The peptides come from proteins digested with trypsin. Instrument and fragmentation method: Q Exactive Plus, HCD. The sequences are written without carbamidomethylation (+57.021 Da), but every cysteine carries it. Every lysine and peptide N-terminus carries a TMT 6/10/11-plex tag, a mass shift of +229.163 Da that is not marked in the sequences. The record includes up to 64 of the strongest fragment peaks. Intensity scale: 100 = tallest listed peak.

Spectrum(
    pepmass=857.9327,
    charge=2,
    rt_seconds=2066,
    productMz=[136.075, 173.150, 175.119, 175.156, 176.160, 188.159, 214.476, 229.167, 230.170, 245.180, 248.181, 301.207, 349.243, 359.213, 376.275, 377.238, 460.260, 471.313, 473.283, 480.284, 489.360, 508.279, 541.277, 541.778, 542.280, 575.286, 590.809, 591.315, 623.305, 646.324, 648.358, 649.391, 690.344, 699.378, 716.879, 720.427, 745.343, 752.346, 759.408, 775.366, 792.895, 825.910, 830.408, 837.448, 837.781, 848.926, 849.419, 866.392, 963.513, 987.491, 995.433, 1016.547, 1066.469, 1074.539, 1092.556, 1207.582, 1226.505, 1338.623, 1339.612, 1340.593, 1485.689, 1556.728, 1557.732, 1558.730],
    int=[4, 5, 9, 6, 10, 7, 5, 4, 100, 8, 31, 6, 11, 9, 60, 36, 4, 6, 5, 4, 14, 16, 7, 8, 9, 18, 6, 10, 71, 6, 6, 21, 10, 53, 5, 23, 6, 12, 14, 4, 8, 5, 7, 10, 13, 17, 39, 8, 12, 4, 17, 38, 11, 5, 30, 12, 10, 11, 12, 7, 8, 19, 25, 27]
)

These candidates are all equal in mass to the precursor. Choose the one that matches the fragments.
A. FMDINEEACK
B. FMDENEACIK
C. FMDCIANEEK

FMDENEACIK, choice B.

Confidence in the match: 99%
Peak labels:
230.170  intact tag
349.243  a1
376.275  y1
377.238  b1
480.284  a2
489.360  y2
508.279  b2
623.305  b3
649.391  y3
720.427  y4
752.346  b4
848.926  prec-H2O++
849.419  prec-NH3++
866.392  b5
963.513  y6
995.433  b6
1066.469  b7
1074.539  y7-H2O
1092.556  y7
1207.582  y8
1226.505  b8
1338.623  y9